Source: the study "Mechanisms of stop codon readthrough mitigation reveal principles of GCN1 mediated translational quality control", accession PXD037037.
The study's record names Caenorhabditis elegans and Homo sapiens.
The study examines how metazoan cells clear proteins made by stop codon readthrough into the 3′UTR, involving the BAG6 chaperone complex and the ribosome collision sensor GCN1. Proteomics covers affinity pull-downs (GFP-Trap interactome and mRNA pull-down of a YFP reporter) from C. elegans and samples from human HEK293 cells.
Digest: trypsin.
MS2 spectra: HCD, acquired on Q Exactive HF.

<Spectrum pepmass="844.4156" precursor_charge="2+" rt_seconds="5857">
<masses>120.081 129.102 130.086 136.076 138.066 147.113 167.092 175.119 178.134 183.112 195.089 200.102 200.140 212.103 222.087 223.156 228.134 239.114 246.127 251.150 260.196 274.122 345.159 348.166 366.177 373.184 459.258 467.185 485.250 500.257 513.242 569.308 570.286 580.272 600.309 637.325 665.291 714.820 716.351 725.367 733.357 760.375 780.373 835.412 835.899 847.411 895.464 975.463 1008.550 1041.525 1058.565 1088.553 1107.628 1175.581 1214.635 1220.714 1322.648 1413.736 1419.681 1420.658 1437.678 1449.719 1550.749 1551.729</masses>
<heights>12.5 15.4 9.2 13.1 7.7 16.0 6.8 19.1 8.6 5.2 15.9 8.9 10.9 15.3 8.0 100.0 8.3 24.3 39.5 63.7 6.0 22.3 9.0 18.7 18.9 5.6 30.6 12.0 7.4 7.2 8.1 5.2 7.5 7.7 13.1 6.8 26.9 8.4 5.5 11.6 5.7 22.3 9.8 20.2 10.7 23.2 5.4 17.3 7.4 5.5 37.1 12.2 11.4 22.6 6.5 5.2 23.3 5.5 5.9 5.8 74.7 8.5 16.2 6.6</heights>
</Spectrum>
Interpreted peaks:
500.257	y6
760.375	y8 +PY
847.411	y9 +S
975.463	y10 +Q
1088.553	y11 +L
1175.581	y12 +S
1322.648	y13 +F
1437.678	y14 +D
1550.749	y15 +I
251.150	b2 +HI
366.177	b3 +D
513.242	b4 +F
1420.658	y14-NH3
348.166	b3-H2O
223.156	a2
485.250	a4
835.412	precursor-H2O^2+
835.899	precursor-NH3^2+
120.081	imm(F)
136.076	imm(Y)
Shortlist:
  HIDFSLQSPYGGGRPG (0.99)
Calculated mass: 1686.8114 Da; Cleavages seen: 9 of 15; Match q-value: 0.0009; Protein: Small ribosomal subunit protein uS4 (rps-9, Q20228); Measured neutral mass: 1686.817 Da; Order taken from the database: P9-Y10, G11-G16